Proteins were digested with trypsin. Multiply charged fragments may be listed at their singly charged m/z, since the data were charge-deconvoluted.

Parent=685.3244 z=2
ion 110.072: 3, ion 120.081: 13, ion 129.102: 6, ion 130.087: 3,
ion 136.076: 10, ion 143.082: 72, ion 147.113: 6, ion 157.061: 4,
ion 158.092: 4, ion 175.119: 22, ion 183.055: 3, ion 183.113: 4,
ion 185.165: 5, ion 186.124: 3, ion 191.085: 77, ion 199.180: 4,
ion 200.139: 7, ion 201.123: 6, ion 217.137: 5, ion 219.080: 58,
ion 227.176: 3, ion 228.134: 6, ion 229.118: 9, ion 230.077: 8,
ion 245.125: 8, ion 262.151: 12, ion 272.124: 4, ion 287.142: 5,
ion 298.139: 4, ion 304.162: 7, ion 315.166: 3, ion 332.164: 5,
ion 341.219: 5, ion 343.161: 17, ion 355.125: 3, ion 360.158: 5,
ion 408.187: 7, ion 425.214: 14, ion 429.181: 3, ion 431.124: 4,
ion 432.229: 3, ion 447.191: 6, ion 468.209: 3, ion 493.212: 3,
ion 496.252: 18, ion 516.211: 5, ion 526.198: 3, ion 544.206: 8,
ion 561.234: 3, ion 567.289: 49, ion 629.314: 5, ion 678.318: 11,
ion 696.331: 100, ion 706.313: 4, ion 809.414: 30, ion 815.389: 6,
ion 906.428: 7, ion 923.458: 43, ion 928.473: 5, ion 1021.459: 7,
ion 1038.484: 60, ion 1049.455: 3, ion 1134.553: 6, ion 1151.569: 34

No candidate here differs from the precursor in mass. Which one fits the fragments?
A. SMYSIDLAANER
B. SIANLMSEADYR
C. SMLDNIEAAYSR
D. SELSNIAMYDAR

Selected: C, SMLDNIEAAYSR.

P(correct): 99%
Annotation: imm. Y 136.076, int. AA 143.082, y1-NH3 158.092, y1 175.119, a2 191.085, int. NI-CO 200.139, int. LD-CO 201.123, b2 219.080, int. NI 228.134, int. LD 229.118, int. DN 230.077, y2-NH3 245.125, y2 262.151, int. EAA 272.124, b3 332.164, int. LDN 343.161, int. MLD 360.158, y3-NH3 408.187, y3 425.214, b4-H2O 429.181, b4 447.191, y4 496.252, b5-NH3 544.206, b5 561.234, y5 567.289, y6-H2O 678.318, y6 696.331, y7 809.414, y8-NH3 906.428, y8 923.458, y9-NH3 1021.459, y9 1038.484, y10-NH3 1134.553, y10 1151.569